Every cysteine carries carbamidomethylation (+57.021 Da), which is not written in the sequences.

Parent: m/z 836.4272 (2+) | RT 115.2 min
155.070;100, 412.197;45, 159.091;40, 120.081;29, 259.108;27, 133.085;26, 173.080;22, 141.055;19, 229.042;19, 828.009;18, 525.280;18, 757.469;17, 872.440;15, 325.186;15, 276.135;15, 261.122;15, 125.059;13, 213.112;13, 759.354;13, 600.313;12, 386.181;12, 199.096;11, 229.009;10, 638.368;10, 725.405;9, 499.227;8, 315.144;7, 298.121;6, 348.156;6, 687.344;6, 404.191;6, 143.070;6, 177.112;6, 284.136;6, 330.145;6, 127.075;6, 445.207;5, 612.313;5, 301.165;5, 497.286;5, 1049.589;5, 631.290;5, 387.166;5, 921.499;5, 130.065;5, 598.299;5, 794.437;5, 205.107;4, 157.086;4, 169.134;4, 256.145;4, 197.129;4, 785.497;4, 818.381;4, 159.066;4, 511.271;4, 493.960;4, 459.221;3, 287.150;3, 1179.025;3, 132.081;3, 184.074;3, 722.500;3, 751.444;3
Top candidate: [+42.0106]-AFSPWQILSPVQWA
Conf.: 0.99
Elemental formula: C82H114N18O20; Error: -3.5 ppm; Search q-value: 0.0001; Protein: Transforming acidic coiled-coil-containing protein 1 (TACC1, O75410); Protein positions: 2-15; Measured neutral mass: 1670.840 Da; Stretches of unproven order: A1-F2, P10-V11, W13-A14
Fragment ions: 276.135 [y2]; 404.191 [y3]; 600.313 [y5]; 687.344 [y6]; 261.122 [b2]; 348.156 [b3]; 445.207 [b4]; 631.290 [b5]; 759.354 [b6]; 872.440 [b7]; 386.181 [y3-H2O]; 387.166 [y3-NH3]; 330.145 [b3-H2O]; 325.186 [internal PVQ]; 412.197 [internal PWQ]; 499.227 [internal SPWQ]; 525.280 [internal PWQI]; 638.368 [internal PWQIL]; 120.081 [Imm-F]; 159.091 [Imm-W]

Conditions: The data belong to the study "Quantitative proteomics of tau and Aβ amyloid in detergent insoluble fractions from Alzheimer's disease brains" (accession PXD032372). The sample was obtained from Homo sapiens. Recorded for this sample: material: frontal cortex; clinical group: Alzheimer's disease. The digesting enzyme was Lys-N. Data were collected with HCD fragmentation on Orbitrap Eclipse.